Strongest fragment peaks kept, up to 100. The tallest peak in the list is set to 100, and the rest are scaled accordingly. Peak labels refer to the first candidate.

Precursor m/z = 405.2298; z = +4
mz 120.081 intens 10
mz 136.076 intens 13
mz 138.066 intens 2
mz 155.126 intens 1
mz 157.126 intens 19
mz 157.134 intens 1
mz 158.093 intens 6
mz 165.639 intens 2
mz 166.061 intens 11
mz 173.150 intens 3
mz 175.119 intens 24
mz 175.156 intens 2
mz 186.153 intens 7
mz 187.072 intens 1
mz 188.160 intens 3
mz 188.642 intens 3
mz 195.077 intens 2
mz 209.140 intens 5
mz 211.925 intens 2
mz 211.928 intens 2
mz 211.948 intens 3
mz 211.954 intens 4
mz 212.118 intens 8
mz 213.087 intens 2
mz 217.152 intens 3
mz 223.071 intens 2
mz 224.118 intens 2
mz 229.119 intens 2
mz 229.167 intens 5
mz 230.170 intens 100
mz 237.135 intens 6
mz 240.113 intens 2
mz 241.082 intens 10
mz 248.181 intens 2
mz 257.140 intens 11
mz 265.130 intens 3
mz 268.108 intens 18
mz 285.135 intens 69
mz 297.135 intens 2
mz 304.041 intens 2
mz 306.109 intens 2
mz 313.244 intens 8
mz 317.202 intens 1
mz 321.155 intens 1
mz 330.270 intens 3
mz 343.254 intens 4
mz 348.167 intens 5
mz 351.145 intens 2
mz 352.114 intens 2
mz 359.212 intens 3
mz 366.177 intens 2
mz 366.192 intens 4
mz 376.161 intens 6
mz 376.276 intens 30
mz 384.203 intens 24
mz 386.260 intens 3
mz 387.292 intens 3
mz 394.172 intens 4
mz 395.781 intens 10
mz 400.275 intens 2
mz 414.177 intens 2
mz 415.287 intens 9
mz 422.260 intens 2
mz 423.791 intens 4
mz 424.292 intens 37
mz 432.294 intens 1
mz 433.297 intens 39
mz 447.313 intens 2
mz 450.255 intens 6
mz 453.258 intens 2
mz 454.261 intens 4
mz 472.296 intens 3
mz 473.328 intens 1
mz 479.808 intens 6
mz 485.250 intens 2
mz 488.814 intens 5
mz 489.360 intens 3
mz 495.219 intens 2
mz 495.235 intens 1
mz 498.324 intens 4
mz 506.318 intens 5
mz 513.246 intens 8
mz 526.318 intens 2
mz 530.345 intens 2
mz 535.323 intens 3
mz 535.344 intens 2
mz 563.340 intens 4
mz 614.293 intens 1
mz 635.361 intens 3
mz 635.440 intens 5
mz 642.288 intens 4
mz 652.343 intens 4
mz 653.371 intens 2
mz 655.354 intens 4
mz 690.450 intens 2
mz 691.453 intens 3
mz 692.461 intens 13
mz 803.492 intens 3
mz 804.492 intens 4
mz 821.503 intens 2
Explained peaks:
- 376.276: y_1 +K(+229.16)
- 188.642: y_1++
- 433.297: y_2 +G
- 217.152: y_2++
- 395.781: y_3++ +K(+229.16)
- 424.292: y_4++ +G
- 488.814: y_5++ +E
- 285.135: b_2 +FH
- 384.203: b_3 +V
- 513.246: b_4 +E
- 642.288: b_5 +E
- 415.287: y_2-H2O
- 479.808: y_5-H2O++
- 366.192: b_3-H2O
- 495.235: b_4-H2O
- 257.140: a_2
- 485.250: a_4
- 614.293: a_5
- 348.167: int HVE-H2O
- 366.177: int HVE
- 495.219: int HVEE
- 120.081: imm(F)
- 230.170: tag ion
Best hit: FHVEEEGK(+229.16)GK(+229.16) (confidence 99%)
Mods: a TMT 6/10/11-plex tag on K8 and a TMT 6/10/11-plex tag on K10
Chemical formula: C67[13C]8H118N16[15N]2O21
Monoisotopic mass: 1616.8928 Da
Precursor error: -1.7 ppm
Share of listed intensity explained: 55%
Measured neutral mass: 1616.890 Da
Order taken from the database: F1-H2

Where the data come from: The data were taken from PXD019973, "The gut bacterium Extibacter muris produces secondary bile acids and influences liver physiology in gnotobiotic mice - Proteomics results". Sample from Mus musculus. Experimental condition: material: liver. For digestion, trypsin was used. Spectra were acquired on Q Exactive HF.